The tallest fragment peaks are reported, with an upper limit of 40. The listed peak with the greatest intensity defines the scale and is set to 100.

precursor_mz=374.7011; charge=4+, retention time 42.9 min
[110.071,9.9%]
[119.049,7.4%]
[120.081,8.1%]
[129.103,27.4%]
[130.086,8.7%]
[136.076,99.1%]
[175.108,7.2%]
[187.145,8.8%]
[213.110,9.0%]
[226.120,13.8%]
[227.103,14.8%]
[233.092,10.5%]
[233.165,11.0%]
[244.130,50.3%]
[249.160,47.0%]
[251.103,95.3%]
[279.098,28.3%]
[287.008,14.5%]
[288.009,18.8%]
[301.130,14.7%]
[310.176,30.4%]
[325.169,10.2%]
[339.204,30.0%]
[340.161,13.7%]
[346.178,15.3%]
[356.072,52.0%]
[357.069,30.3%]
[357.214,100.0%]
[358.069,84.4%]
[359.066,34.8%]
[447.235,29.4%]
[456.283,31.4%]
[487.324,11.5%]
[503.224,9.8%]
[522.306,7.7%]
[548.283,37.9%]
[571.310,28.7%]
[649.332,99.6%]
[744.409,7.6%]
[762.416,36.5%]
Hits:
1. KDLVDYITTHYK (confidence 0.99)
PTMs: none
Elemental formula: C69H106N16O21
Calculated monoisotopic mass: 1494.7718 Da
Protein match: Mitochondrial-processing peptidase subunit beta (PMPCB, O75439)
Position in protein: 224-235
Annotation:
357.214 b3
649.332 y5
136.076 imm Y
251.103 int DY-CO
244.130 b2
548.283 y4
762.416 y6
456.283 b4
310.176 y2
339.204 b3-H2O
447.235 y3
571.310 b5
279.098 int DY
129.103 y1-H2O
227.103 b2-NH3
301.130 int HY
226.120 b2-H2O
340.161 int TTH
325.169 y5^2
110.071 imm H
503.224 int TTHY
130.086 y1-NH3
744.409 y6-H2O

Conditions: The material is from Homo sapiens. The sample was digested using trypsin. The fragments were produced by HCD.